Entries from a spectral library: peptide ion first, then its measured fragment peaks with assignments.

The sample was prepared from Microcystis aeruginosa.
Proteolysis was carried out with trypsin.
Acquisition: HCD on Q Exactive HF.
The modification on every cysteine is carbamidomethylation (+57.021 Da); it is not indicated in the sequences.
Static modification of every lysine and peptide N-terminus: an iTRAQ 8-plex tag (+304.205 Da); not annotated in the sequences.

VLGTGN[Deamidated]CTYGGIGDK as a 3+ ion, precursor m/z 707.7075
101.071[5],
129.102[5],
133.043[6] "Imm-C(cam)",
133.060[4],
136.076[100] "Imm-Y",
139.087[7],
141.093[13],
141.103[10],
143.100[18],
143.109[6],
143.118[16] "internal LG-CO",
145.100[19],
145.110[13],
147.108[22],
149.116[6],
153.066[8],
159.092[11],
159.104[5],
160.087[5],
161.110[7],
162.094[4],
163.098[7],
163.111[7],
165.117[5],
166.101[4],
171.077[6],
171.113[5] "internal LG",
173.056[4] "internal GN[Deamidated]",
175.119[19],
179.048[5],
188.110[5],
190.082[3],
200.139[4],
201.183[63],
203.183[18],
205.190[8],
215.121[4],
219.193[49],
221.092[8] "internal YG",
221.194[14],
223.200[7],
228.134[4] "internal GGI",
237.123[17] "internal TY-CO",
265.118[5] "internal TY",
278.113[9] "internal YGG",
288.134[5],
288.203[31],
304.229[4],
305.210[29] "tag ion",
363.202[4],
376.285[11] "a1+",
403.278[5],
404.279[92] "b1+",
405.180[6],
418.295[6],
419.252[4],
434.250[7],
451.316[68] "y1+",
489.368[4] "a2+",
500.272[5],
517.363[41] "b2+",
547.338[6],
548.368[22],
558.802[3],
566.344[18] "y2+",
567.807[5],
574.385[14] "b3+",
616.356[5],
622.366[4],
623.365[83] "y3+",
634.371[9],
647.352[4],
657.420[7] "b4-H2O+",
675.435[11] "b4+",
709.396[8],
714.441[3] "b5-H2O+",
732.454[11] "b5+",
736.452[6] "y4+",
748.404[3],
771.437[4],
776.408[4],
793.473[12] "y5+",
801.472[4],
829.470[4] "b6-H2O+",
847.480[29] "b6+",
850.491[24] "y6+",
889.492[3],
916.507[6],
948.508[11],
979.510[4] "a7+",
999.547[3],
1007.510[13] "b7+",
1013.552[4] "y7+",
1047.569[4],
1064.541[4],
1090.545[14] "b8-H2O+",
1108.557[12] "b8+",
1113.588[5],
1130.598[4],
1385.663[6] "b11+"
P(correct): 99%

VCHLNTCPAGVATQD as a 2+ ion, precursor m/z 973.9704
101.071[24] "Imm-Q",
127.702[6],
129.102[8],
134.045[10] "y1+",
136.074[5],
139.086[20],
141.093[25],
141.102[10],
143.100[27],
145.100[24],
145.110[10],
147.109[33],
149.116[8],
153.726[6],
155.081[10],
157.097[9],
158.081[7],
159.104[17],
160.087[81],
161.110[10],
162.094[43],
163.098[68],
163.110[11],
166.101[43],
169.097[32],
169.137[5],
172.107[9],
175.119[8],
195.075[9],
201.183[44],
203.183[24],
205.137[12],
219.192[23],
221.195[6],
226.118[52] "internal PAG",
228.133[7] "internal AGV",
230.113[56],
240.132[6],
244.092[61] "y2-H2O+",
245.076[49] "y2-NH3+",
262.103[34] "y2+",
283.142[8],
285.071[11],
297.192[45],
305.208[21],
325.187[27] "internal PAGV",
329.122[6],
345.138[6] "y3-H2O+",
346.125[9] "y3-NH3+",
351.186[9],
363.149[23] "y3+",
368.227[7],
386.142[7],
396.224[8] "internal PAGVA",
403.279[6],
404.278[52] "b1+",
407.732[7],
416.177[13] "y4-H2O+",
417.162[8] "y4-NH3+",
451.317[7],
457.221[7],
464.747[36],
506.269[26],
514.784[10],
515.275[12],
524.287[7],
540.777[37],
549.786[40],
559.279[9],
564.307[26] "b2+",
572.287[10],
572.782[12],
573.275[11],
581.290[67],
586.282[35] "b7-H2O++",
586.783[42] "b7-H2O++ M+1",
595.288[100] "b7++",
598.812[7],
633.361[5],
673.372[34] "a3+",
679.333[34] "b9++",
693.840[10],
699.327[13] "b10-NH3++",
701.368[50] "b3+",
707.841[57] "b10++",
741.335[6] "y8-NH3+",
757.371[11] "b11++",
758.362[10] "y8+",
786.452[8] "a4+",
798.491[7],
814.456[42] "b4+",
859.406[7],
928.491[36] "b5+",
929.480[8],
967.535[7],
1011.534[9] "b6-H2O+",
1080.552[8],
1098.556[22],
1161.543[8],
1189.564[28] "b7+"
P(correct): 99%